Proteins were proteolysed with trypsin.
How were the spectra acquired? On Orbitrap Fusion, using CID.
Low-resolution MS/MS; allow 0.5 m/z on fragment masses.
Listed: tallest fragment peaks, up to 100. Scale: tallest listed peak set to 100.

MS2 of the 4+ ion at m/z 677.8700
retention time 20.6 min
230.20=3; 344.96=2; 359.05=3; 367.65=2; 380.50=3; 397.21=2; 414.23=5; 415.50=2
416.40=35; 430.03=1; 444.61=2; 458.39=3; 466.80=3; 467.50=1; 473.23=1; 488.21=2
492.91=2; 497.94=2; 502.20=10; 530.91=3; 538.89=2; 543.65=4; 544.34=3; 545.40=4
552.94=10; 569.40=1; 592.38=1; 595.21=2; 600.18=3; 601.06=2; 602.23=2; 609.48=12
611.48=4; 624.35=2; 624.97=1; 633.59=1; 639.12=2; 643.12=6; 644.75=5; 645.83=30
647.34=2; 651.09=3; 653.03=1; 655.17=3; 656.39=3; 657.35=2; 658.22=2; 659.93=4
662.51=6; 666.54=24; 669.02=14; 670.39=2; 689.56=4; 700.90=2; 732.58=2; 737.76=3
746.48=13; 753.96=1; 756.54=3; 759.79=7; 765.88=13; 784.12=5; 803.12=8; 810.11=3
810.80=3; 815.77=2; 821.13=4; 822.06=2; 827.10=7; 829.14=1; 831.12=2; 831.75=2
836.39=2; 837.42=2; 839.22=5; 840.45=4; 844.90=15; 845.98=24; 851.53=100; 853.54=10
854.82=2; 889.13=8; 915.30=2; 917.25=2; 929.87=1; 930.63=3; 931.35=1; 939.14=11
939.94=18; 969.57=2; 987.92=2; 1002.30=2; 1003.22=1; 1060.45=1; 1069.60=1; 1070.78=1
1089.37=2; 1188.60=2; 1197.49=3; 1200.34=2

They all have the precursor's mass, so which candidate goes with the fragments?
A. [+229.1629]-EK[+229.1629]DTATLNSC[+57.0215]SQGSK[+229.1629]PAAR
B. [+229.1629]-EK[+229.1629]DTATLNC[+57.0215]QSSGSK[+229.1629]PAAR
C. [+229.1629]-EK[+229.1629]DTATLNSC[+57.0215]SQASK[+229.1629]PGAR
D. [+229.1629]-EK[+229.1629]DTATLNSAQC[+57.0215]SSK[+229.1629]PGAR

Option B: [+229.1629]-EK[+229.1629]DTATLNC[+57.0215]QSSGSK[+229.1629]PAAR. In terms of matched b and y ions, the counts are 26 for A, 28 for B, 23 for C and 22 for D.

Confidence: 99%
Fragment assignments:
| m/z | ion |
|---|---|
| 414.23 | y4 |
| 545.40 | y9^2+ |
| 689.56 | y11^2+ +C[+57.0215]Q |
| 803.12 | y13^2+ +LN |
| 853.54 | y14^2+ +T |
| 939.94 | y16^2+ +TA |
| 416.40 | b3^2+ +[+229.1629]-EK[+229.1629]D |
| 552.94 | b6^2+ +TAT |
| 666.54 | b8^2+ +LN |
| 765.88 | b15^3+ |
| 502.20 | b5^2+ or y8^2+ |
| 609.48 | y10^2+ or b7^2+ |
| 746.48 | y12^2+ or b9^2+ |